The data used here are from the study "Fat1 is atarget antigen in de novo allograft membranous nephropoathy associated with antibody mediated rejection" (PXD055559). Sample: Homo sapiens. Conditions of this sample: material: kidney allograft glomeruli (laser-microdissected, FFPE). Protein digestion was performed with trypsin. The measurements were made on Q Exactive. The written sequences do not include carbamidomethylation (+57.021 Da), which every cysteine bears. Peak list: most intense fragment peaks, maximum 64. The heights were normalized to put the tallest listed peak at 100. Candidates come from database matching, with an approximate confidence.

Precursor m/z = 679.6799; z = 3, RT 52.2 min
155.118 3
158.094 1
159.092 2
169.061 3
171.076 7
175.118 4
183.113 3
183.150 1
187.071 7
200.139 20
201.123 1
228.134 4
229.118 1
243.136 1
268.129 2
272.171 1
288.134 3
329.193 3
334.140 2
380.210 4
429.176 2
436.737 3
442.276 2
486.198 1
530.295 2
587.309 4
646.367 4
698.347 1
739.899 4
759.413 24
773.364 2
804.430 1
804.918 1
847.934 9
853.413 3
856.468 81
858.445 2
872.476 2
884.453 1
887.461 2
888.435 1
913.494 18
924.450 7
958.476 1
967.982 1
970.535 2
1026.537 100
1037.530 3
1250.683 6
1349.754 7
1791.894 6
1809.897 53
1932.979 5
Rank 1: NIDSEEVGK[Dimethyl]IASNSATAFR
Estimated confidence: 0.85
Competing matches: anything else - 0.15
Elemental formula: C86H141N25O32; Calculated mass: 2036.0174 Da; Precursor error: +0.2 ppm; Matched intensity: 29%; Cleavages seen: 10 of 18; Protein: Collagen alpha-3(VI) chain (COL6A3, P12111); Organism: Homo sapiens; Neutral mass: 2036.018 Da; Order not shown by the fragments: N1-I2, G8-K9, S12-F18
Peak identities: 158.094 = y1-NH3; 175.118 = y1; 200.139 = a2; 228.134 = b2; 739.899 = y14++; 804.430 = y15++; 847.934 = y16++; 853.413 = y8; 924.450 = y9; 1037.530 = y10; 1250.683 = y12; 1349.754 = y13; 1791.894 = y17-H2O; 1809.897 = y17